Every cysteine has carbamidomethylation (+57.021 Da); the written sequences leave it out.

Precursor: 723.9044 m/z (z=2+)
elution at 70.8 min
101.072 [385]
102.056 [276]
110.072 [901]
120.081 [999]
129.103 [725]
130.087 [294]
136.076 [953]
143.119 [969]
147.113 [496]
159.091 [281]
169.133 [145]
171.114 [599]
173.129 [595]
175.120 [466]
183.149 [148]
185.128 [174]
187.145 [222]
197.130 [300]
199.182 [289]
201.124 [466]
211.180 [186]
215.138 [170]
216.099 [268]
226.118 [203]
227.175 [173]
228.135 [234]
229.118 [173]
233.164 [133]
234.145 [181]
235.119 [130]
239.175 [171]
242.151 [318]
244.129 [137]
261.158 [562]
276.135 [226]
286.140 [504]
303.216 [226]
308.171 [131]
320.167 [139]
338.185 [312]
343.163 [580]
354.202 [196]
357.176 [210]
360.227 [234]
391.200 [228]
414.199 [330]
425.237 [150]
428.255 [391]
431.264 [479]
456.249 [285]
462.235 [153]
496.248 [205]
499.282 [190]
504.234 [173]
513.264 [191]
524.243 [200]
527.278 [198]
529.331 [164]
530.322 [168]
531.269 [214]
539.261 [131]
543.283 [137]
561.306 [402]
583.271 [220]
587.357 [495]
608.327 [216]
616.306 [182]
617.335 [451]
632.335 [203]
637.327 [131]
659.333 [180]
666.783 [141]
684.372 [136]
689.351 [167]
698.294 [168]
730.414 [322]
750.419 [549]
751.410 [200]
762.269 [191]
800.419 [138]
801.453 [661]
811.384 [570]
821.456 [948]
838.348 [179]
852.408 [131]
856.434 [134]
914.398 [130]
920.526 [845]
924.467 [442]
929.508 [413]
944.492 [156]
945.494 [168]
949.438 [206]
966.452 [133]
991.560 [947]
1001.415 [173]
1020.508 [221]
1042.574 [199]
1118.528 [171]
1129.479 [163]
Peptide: GIDGLAVAYGVAVNK
Chance of being right: 99%
Mods: none | Chemical formula: C65H107N17O20 | Calculated monoisotopic mass: 1445.7878 Da | Error: +4.4 ppm | Backbone bonds with an ion: 12 of 14 | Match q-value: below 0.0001 | From protein: Mitogen-activated protein kinase kinase kinase 21 (MAP3K21, Q5TCX8) | Residues: 346-360 | Precursor neutral mass: 1445.794 Da
Peak identities: {"147.113": "y1 +K", "261.158": "y2 +N", "360.227": "y3 +V", "431.264": "y4 +A", "587.357": "y6 +GV", "750.419": "y7 +Y", "821.456": "y8 +A", "920.526": "y9 +V", "991.560": "y10 +A", "171.114": "b2 +GI", "286.140": "b3 +D", "343.163": "b4 +G", "456.249": "b5 +L", "129.103": "y1-H2O", "130.087": "y1-NH3", "244.129": "y2-NH3", "143.119": "a2", "428.255": "a5", "228.135": "internal-GVA", "242.151": "internal-GLA", "391.200": "internal-VAYG", "136.076": "imm(Y)"}

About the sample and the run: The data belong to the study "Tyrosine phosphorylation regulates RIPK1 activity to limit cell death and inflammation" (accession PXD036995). Origin (species): Homo sapiens. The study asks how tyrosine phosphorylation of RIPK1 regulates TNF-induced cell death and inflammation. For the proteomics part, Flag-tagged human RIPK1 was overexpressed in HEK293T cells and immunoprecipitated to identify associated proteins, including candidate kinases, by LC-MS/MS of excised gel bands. Recorded for this sample: strain: HEK293T; material: cells; genotype: overexpression of Flag-tagged human RIPK1; treatment: anti-Flag pull-down of Flag-RIPK1; extract: anti-Flag immunoprecipitate, in-gel tryptic digest. The protease here was trypsin. Instrument and fragmentation method: Orbitrap Fusion, HCD.